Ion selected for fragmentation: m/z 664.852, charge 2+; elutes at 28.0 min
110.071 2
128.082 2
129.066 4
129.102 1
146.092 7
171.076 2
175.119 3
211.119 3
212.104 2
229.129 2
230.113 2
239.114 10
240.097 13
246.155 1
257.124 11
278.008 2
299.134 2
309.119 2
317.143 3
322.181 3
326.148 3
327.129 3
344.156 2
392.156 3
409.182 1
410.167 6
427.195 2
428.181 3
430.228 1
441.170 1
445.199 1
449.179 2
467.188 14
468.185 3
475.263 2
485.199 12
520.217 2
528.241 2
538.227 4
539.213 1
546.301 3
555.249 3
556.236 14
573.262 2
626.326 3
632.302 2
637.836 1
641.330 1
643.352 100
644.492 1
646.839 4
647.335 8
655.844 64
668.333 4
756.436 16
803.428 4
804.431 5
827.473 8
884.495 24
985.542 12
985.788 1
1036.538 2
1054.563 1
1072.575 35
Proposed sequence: QQSTGAIPATQAR
Est. probability: 99%
Molecular formula: C54H93N19O20 | Monoisotopic mass: 1327.6844 Da | Bonds covered: 10 of 12 | Protein's organism: Rattus norvegicus | Measured neutral mass: 1327.689 Da
Ions assigned:
110.071 2 unassigned
128.082 2 unassigned
129.066 4 internal-GA
129.102 1 unassigned
146.092 7 unassigned
171.076 2 unassigned
175.119 3 y1
211.119 3 unassigned
212.104 2 internal-TQ-H2O
229.129 2 a2
230.113 2 internal-TQ
239.114 10 b2-H2O
240.097 13 b2-NH3
246.155 1 y2
257.124 11 b2
278.008 2 unassigned
299.134 2 internal-QST-H2O
309.119 2 unassigned
317.143 3 internal-QST
322.181 3 y6^2+
326.148 3 b3-H2O
327.129 3 b3-NH3
344.156 2 b3
392.156 3 unassigned
409.182 1 unassigned
410.167 6 unassigned
427.195 2 b4-H2O
428.181 3 b4-NH3
430.228 1 unassigned
441.170 1 unassigned
445.199 1 unassigned
449.179 2 unassigned
467.188 14 unassigned
468.185 3 unassigned
475.263 2 y4
485.199 12 b5-NH3
520.217 2 unassigned
528.241 2 unassigned
538.227 4 unassigned
539.213 1 unassigned
546.301 3 y5
555.249 3 b6-H2O
556.236 14 b6-NH3
573.262 2 b6
626.326 3 y6-NH3
632.302 2 unassigned
637.836 1 unassigned
641.330 1 unassigned
643.352 100 y6
644.492 1 unassigned
646.839 4 unassigned
647.335 8 unassigned
655.844 64 precursor-H2O^2+
668.333 4 b7-H2O
756.436 16 y7
803.428 4 unassigned
804.431 5 unassigned
827.473 8 y8
884.495 24 y9
985.542 12 y10
985.788 1 unassigned
1036.538 2 unassigned
1054.563 1 y11-H2O
1072.575 35 y11

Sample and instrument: Sample species: Rattus norvegicus. Sample conditions: strain: BXH6 recombinant inbred; material: liver; genotype: Tuft1 nonsense mutant. Peptides were generated by digestion with trypsin. Run on Orbitrap Exploris 480, fragmented with HCD.